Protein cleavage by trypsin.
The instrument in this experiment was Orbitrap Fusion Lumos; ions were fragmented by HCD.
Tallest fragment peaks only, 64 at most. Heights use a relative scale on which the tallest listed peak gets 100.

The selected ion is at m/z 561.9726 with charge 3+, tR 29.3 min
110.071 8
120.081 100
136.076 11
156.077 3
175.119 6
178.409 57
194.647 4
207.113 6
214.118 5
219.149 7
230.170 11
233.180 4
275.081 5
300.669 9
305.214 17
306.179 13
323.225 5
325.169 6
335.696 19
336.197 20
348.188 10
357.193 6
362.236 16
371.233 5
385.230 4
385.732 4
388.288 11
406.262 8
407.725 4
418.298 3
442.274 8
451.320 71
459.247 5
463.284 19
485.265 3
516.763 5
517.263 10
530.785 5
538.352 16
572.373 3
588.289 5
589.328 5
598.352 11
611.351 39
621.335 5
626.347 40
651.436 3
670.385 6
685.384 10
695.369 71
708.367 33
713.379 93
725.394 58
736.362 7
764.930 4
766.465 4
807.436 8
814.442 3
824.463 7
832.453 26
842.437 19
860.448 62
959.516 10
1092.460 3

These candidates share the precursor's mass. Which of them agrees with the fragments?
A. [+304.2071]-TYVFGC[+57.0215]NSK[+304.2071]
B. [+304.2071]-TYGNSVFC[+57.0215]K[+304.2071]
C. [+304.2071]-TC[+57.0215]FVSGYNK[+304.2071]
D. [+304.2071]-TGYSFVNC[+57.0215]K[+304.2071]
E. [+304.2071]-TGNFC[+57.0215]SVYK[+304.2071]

D: [+304.2071]-TGYSFVNC[+57.0215]K[+304.2071]. Matched b and y ion counts: 3 for A, 5 for B, 2 for C, 11 for D and 3 for E.

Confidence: 99%
What each peak is:
ion	m/z
imm(F)	120.081
imm(Y)	136.076
VN internal	214.118
NC[+57.0215] internal	275.081
intact tag	305.214
y2 2+	306.179
b1	406.262
y1	451.320
b2	463.284
a3	598.352
y2	611.351
b3	626.347
a4	685.384
b4-H2O	695.369
y3-NH3	708.367
b4	713.379
y3	725.394
y4-NH3	807.436
y4	824.463
a5	832.453
b5-H2O	842.437
b5	860.448
b6	959.516